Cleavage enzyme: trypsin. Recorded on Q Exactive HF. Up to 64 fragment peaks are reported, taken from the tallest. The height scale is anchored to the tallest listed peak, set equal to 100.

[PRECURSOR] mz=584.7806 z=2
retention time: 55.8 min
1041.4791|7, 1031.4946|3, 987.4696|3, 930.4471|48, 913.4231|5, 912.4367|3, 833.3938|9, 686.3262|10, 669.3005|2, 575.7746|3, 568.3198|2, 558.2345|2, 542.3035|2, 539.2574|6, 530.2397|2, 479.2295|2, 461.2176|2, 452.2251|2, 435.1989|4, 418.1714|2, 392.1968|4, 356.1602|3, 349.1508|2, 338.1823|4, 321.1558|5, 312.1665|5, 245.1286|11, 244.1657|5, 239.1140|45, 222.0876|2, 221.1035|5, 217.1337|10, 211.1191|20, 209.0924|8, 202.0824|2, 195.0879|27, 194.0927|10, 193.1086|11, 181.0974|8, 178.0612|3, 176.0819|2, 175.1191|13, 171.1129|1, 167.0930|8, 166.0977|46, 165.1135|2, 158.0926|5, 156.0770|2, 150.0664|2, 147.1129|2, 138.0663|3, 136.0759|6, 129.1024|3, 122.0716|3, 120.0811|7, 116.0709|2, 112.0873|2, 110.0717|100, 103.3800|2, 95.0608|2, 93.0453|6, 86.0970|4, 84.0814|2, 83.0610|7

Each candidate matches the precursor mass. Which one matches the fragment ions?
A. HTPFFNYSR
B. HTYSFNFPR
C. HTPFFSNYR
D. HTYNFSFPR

Answer: C

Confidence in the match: 99%
Fragment ions: 110.0717 imm H; 112.0873 imm R-NH3; 120.0811 imm F; 136.0759 imm Y; 158.0926 y1-NH3+; 175.1191 y1+; 202.0824 SN internal; 211.1191 a2+; 217.1337 PF-CO internal; 221.1035 b2-H2O+; 239.1140 b2+; 245.1286 PF internal; 321.1558 y2-NH3+; 338.1823 y2+; 349.1508 FSN internal; 392.1968 PFF internal; 435.1989 y3-NH3+; 452.2251 y3+; 479.2295 PFFS internal; 539.2574 y4+; 575.7746 prec-H2O++; 669.3005 y5-NH3+; 686.3262 y5+; 833.3938 y6+; 912.4367 y7-H2O+; 913.4231 y7-NH3+; 930.4471 y7+; 1031.4946 y8+